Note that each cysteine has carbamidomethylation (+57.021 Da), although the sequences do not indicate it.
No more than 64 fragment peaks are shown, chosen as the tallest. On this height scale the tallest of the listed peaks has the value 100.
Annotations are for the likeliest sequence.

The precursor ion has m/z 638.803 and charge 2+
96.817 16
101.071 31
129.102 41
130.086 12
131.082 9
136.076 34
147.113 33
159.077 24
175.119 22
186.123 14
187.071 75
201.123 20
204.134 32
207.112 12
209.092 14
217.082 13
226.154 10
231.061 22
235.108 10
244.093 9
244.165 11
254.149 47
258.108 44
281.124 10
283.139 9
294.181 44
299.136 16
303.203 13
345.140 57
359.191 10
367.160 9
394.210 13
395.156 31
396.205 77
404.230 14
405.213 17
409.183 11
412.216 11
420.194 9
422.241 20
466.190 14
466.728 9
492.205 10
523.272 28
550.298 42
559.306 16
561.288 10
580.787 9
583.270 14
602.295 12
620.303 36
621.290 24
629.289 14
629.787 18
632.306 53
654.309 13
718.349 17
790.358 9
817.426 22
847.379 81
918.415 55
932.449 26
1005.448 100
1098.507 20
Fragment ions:
m/z 147.113: y1 +K
m/z 204.134: y2 +G
m/z 303.203: y3 +V
m/z 561.288: y5 +EE
m/z 790.358: y7 +ND
m/z 847.379: y8 +G
m/z 918.415: y9 +A
m/z 1005.448: y10 +S
m/z 159.077: b2 +GT
m/z 359.191: b4 +IS
m/z 129.102: y1-H2O
m/z 130.086: y1-NH3
m/z 186.123: y2-H2O
m/z 254.149: b3-H2O
m/z 412.216: b5-H2O
m/z 131.082: a2
m/z 244.165: a3
Proposed peptide: GTISAGNDEEVGK [0.99]
Molecular formula: C51H85N15O23
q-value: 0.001
Measured neutral mass: 1275.591 Da
Order taken from the database: G1-T2, N7-D8

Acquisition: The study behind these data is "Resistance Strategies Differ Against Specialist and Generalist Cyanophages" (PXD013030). The sample: organism: Synechococcus; treatment: uninfected. The peptides come from proteins digested with trypsin. MS/MS on Q Exactive, fragmentation by HCD.